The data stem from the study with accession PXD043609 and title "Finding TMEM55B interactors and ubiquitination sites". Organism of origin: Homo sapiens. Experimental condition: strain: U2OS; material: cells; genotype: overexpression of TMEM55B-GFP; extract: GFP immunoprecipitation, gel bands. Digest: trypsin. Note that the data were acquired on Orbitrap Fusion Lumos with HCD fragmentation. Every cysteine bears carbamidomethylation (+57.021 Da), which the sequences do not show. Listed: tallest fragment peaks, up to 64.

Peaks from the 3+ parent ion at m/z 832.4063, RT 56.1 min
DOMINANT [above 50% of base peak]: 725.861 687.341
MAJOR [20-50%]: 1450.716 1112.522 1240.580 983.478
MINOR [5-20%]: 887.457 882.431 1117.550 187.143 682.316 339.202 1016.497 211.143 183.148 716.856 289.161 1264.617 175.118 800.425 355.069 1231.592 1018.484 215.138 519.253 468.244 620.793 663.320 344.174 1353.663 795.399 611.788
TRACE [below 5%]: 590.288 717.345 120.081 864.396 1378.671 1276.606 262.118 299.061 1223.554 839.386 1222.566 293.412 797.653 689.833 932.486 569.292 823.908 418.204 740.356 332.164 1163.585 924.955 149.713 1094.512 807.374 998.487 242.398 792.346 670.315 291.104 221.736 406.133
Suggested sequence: NGTSSGTGKDLVFNTESLPSVDNR - fairly confident
Elemental formula: C103H167N31O41
Theoretical neutral mass: 2494.1936 Da
Explained intensity: 30%
Bond coverage: 11 of 23
From protein: Ubiquitin carboxyl-terminal hydrolase 34 (USP34, Q70CQ2)
Precursor neutral mass: 2494.197 Da
Stretches of unproven order: N1-L11, S20-D22
What each peak is:
y1 +R: 175.118
y2 +N: 289.161
y5 +SVD: 590.288
y6 +P: 687.341
y6++: 344.174
y7 +L: 800.425
y8 +S: 887.457
y9 +E: 1016.497
y11 +NT: 1231.592
b11: 1018.484
b12 +V: 1117.550
b13 +F: 1264.617
b14 +N: 1378.671
b14++: 689.833
b15++ +T: 740.356
y6-NH3: 670.315
y9-H2O: 998.487
b17-H2O++: 839.386
imm F: 120.081